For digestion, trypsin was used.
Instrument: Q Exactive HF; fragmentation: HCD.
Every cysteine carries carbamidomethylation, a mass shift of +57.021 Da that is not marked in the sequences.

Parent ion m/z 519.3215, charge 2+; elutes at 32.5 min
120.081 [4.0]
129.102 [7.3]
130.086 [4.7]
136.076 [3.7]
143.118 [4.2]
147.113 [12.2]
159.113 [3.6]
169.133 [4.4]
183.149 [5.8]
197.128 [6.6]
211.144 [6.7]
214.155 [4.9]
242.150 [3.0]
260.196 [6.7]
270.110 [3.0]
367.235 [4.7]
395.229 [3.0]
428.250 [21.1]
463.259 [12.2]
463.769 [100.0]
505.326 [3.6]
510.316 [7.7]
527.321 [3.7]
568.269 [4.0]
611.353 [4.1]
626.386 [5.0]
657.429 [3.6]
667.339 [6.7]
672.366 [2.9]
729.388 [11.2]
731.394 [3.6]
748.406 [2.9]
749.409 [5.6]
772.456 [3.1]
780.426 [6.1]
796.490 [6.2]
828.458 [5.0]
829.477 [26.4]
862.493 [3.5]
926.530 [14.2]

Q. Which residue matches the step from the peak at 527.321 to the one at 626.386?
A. For a gap of 99.065, the match is valine (V), with residue mass 99.068.

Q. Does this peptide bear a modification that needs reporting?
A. No, none.

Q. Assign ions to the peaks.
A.
147.113: y1 +K
428.250: y4 +PPS
527.321: y5 +V
626.386: y6 +V
796.490: y8 +GI
242.150: b2 +QL
129.102: y1-H2O
130.086: y1-NH3
395.229: b4-NH3
214.155: a2
510.316: precursor-H2O^2

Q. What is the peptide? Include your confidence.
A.
#1 QLGIVVPPSK, probability 0.99